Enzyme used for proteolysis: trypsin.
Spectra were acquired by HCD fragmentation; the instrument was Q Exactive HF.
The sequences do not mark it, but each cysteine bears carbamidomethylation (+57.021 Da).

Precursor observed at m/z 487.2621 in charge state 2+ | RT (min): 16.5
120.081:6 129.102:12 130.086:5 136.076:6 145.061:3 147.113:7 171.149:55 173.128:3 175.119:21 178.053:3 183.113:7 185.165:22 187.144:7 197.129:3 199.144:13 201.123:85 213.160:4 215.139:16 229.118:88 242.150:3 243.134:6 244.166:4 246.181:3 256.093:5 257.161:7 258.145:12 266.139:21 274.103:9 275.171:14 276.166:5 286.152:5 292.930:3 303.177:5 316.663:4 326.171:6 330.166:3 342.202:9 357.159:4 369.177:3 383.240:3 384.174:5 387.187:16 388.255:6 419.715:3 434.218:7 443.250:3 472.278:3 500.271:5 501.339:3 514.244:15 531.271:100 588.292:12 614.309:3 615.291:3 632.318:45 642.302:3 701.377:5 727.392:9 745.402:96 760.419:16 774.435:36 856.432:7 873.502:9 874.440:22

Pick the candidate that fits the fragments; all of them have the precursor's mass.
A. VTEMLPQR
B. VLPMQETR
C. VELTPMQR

C = VELTPMQR. How many b and y ions match? 6 for A, 4 for B and 12 for C.

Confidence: very high
Peak labels:
- 175.12: y_1
- 187.14: int LT-CO
- 197.13: int LT-H2O
- 201.12: a_2
- 215.14: int LT
- 229.12: b_2
- 243.13: int EL
- 266.14: y_4++
- 286.15: y_2-NH3
- 303.18: y_2
- 316.66: y_5++
- 342.20: b_3
- 357.16: int PMQ
- 434.22: y_3
- 443.25: b_4
- 514.24: y_4-NH3
- 531.27: y_4
- 614.31: y_5-H2O
- 615.29: y_5-NH3
- 632.32: y_5
- 727.39: y_6-H2O
- 745.40: y_6
- 856.43: y_7-H2O
- 874.44: y_7